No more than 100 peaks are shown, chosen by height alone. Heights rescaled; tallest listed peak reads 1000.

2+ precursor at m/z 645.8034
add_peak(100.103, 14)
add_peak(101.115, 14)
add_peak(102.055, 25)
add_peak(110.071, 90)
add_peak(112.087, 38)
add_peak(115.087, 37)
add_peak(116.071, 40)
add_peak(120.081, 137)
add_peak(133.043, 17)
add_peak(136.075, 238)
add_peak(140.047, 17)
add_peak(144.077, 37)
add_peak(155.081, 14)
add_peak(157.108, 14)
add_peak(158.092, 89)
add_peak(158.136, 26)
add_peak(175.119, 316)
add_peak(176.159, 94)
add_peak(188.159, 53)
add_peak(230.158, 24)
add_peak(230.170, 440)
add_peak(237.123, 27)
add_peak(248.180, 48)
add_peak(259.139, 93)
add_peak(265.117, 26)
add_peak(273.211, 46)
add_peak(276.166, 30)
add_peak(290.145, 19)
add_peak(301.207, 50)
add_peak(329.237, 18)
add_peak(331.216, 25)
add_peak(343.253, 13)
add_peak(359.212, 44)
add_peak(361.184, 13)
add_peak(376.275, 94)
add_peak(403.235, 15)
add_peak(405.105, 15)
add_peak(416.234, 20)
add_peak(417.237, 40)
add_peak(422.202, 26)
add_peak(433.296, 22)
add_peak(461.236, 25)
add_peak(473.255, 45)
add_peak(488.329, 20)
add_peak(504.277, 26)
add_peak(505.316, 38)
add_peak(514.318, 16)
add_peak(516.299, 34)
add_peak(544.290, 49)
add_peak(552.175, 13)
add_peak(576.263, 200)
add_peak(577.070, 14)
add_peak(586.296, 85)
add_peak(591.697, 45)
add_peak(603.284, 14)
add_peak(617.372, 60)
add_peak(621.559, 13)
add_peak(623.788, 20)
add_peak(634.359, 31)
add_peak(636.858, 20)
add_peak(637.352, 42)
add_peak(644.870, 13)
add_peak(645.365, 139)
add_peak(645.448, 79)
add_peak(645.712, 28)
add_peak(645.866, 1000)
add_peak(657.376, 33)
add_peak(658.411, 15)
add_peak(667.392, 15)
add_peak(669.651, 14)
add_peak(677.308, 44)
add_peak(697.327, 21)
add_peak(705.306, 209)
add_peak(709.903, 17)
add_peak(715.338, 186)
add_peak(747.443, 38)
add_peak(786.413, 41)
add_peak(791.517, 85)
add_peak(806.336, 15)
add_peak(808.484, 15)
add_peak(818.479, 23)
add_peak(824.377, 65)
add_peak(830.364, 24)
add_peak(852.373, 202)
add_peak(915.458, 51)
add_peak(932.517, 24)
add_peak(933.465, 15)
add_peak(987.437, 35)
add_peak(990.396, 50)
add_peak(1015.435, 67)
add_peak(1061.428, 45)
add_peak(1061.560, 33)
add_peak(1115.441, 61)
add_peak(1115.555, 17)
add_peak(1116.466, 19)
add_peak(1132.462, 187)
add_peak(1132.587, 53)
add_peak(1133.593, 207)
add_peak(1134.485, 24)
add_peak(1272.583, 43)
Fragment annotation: {"175.119": "y1", "276.166": "y2", "586.296": "y4", "715.338": "y5", "830.364": "y6", "990.396": "y7", "301.207": "b1", "461.236": "b2", "576.263": "b3", "705.306": "b4", "852.373": "b5", "1015.435": "b6", "157.108": "y1-18", "158.092": "y1-17", "259.139": "y2-17", "422.202": "y3-17", "697.327": "y5-18", "273.211": "a1", "677.308": "a4", "824.377": "a5", "987.437": "a6", "405.105": "internal C[+57.0215]DE", "552.175": "internal C[+57.0215]DEF", "102.055": "imm(E)", "112.087": "imm(R-17)", "120.081": "imm(F)", "133.043": "imm(C(cam))", "136.075": "imm(Y)", "230.170": "intact tag"}
Putative IDs:
1. [+229.1629]-AC[+57.0215]DEFYTR (confident)
Chemical formula: C53[13C]4H84N13[15N]O18S
Theoretical neutral mass: 1289.5913 Da
Mass error: +0.7 ppm
Explained intensity: 43%
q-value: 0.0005
Protein: NAD(+) ADP-ribosyltransferase (NEMVEDRAFT_v1g225138, A7TC91)
Location: 120-127
Protein's organism: Nematostella vectensis
Order taken from the database: none

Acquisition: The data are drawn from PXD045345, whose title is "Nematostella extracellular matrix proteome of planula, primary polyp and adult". Sample: Nematostella vectensis. Recorded for this sample: material: decellularized mesoglea (extracellular matrix). enzyme=trypsin. Acquired on Q Exactive.